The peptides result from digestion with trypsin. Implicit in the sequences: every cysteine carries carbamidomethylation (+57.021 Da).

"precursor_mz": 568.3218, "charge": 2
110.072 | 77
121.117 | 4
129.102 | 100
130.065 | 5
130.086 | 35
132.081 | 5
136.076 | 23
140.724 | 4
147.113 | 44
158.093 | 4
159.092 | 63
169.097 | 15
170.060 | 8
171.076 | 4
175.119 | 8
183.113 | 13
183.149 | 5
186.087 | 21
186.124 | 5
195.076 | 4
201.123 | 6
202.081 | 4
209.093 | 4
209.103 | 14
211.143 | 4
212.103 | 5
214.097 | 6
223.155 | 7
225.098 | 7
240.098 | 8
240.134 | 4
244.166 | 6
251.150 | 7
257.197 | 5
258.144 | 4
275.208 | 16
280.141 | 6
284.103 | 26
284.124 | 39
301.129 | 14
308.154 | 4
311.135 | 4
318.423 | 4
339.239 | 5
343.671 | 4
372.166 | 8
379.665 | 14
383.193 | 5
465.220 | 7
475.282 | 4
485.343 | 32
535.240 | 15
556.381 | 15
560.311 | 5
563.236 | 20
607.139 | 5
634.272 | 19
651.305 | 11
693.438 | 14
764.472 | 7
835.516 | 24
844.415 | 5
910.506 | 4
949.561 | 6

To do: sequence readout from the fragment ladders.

Precursor neutral mass is 1134.629 Da (m/z 568.3218, charge state 2+).

For the y series, read from the C-terminus and start from water plus a proton (19.018):
y1 147.113: +128.095 = K
y2 275.208: +128.095 = K
y4 485.343: +210.135 = a gap consistent with L/I + P
y5 556.381: +71.038 = A
y6 693.438: +137.057 = H
y7 764.472: +71.034 = A
y8 835.516: +71.044 = A
y9 949.561: +114.045 = N
From the last y ion to the intact peptide (MH+): 186.08 = W

Reading the b ions from the N-terminus, with a proton (1.007) as the start:
b2 301.129: +300.122 = a gap consistent with H + Y, or N + W
b3 372.166: +71.037 = A
b 651.305: +279.139 = a gap that this step does not resolve

What the steps support is WNAAHA{210.135}KK; they leave the rest open.

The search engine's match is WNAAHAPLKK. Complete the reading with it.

210.135: PL, 210.137 by calculation
Peptide mass: 1134.630 Da (calculated).

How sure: secure, 99%
Matched peaks:
y1 147.113
y2 275.208
y4 485.343
y5 556.381
y6 693.438
y7 764.472
y8 835.516
y9 949.561
y9^2+ 475.282
b2 301.129
b3 372.166
b6 651.305
y1-H2O 129.102
y1-NH3 130.086
y2-H2O 257.197
b2-NH3 284.103
b5-NH3 563.236
b6-NH3 634.272
b8-NH3 844.415
int NA-CO 158.093
int AP 169.097
int PL-CO 183.149
int NA 186.087
int AH 209.103
int PL 211.143
int AAH 280.141
int PLK 339.239
imm(H) 110.072
imm(W) 159.092